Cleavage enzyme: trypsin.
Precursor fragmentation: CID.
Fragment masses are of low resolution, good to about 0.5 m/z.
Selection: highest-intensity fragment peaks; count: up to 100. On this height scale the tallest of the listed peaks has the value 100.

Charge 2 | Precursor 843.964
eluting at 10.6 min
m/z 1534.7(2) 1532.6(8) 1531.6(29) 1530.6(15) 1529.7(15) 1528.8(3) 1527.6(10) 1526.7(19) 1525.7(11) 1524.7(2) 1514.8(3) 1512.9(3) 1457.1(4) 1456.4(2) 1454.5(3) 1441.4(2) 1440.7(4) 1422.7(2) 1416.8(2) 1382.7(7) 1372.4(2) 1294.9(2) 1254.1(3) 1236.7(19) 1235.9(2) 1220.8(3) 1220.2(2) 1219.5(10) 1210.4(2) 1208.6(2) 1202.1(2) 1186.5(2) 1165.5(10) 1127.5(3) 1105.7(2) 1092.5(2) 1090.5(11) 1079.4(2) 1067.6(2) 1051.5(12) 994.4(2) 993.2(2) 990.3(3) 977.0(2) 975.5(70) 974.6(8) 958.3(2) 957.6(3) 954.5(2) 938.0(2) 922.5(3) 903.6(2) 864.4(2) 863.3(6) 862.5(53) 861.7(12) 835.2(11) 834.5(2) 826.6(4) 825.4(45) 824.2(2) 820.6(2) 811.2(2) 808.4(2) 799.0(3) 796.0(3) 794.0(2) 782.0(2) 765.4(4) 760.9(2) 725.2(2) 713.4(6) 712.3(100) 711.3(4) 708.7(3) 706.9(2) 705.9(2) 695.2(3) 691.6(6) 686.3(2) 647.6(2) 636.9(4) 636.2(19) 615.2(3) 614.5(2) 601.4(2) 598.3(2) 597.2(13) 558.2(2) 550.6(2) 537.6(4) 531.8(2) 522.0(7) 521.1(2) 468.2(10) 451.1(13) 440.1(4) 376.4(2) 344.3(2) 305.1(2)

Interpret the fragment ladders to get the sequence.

Since the precursor at m/z 843.964 has charge 2+, its neutral mass is 1685.913 Da.

y series, reading in from the C-terminus, initial value water plus a proton (19.018):
y1 451.1: +432.1 = K(+304.21)
y3 636.2: +185.1 = a gap, perhaps A + N, or G + Q
y4 765.4: +129.2 = E
y5 862.5: +97.1 = P
y6 975.5: +113.0 = L/I
y7 1090.5: +115.0 = D
Going from the last y ion to the whole peptide (MH+): 596.4 = a gap, perhaps E + Y, after taking off the terminal +304.21

The b ladder begins at 1.007 (a proton) and is read from the N-terminus:
b1 468.2: +467.2 = Y with the terminal +304.21
b2 597.2: +129.0 = E
b3 712.3: +115.1 = D
b4 825.4: +113.1 = L/I
b5 922.5: +97.1 = P
b6 1051.5: +129.0 = E
b7 1165.5: +114.0 = N
b8 1236.7: +71.2 = A
Last b -> MH+ - H2O (whole peptide): 432.2 = K(+304.21)

Matched to [iTRAQ8plex]-YEDLPENAK[iTRAQ8plex], 1685.909 Da calc. Telling L from I takes more than these masses.

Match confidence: very high, 99%
Fragment assignments: 440.1 = a1; 451.1 = y1; 468.2 = b1; 597.2 = b2; 598.3 = b2 13C; 636.2 = y3; 712.3 = b3; 713.4 = b3 13C; 765.4 = y4; 825.4 = b4; 835.2 = prec-H2O^2+; 862.5 = y5; 922.5 = b5; 957.6 = y6-H2O; 975.5 = y6; 1051.5 = b6; 1090.5 = y7; 1165.5 = b7; 1219.5 = y8 or b8-NH3; 1236.7 = b8